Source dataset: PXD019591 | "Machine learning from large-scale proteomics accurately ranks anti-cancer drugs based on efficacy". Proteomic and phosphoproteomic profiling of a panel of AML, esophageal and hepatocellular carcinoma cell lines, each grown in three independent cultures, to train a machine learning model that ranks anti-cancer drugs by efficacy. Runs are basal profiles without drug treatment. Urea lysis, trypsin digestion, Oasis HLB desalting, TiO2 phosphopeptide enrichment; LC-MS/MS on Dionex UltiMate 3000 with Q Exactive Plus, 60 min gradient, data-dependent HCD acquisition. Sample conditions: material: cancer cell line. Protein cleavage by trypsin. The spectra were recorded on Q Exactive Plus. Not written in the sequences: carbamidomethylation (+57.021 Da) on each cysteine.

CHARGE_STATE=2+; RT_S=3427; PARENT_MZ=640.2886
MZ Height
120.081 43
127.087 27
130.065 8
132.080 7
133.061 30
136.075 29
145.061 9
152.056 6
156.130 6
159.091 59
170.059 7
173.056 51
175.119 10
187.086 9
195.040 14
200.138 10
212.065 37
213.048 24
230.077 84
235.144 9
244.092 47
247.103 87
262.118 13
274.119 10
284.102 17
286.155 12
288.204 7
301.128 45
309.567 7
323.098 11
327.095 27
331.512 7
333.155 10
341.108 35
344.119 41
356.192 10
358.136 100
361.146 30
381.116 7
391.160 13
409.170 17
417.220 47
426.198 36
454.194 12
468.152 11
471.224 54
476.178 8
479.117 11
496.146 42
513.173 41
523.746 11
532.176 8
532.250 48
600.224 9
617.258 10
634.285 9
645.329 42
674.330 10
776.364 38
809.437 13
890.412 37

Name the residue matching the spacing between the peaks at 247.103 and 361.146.
The spacing of 114.043 matches asparagine (N), whose residue mass is 114.043.

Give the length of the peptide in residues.
The peptide has 10 residues.

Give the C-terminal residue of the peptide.
Asparagine, symbol N.

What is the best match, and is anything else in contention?
DNQLYVWNNN
Probability: 99%
Runners-up: none

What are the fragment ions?
133.061  y1
247.103  y2
361.146  y3
230.077  b2
358.136  b3
471.224  b4
634.285  b5
344.119  y3-NH3
212.065  b2-H2O
213.048  b2-NH3
341.108  b3-NH3
454.194  b4-NH3
617.258  b5-NH3
286.155  int VW
301.128  int WN
356.192  int NQL
136.075  immonium Y
159.091  immonium W

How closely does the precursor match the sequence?
The expected m/z is 640.2887, making the error -0.2 ppm.

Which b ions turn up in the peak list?
b2, b3, b4 and b5.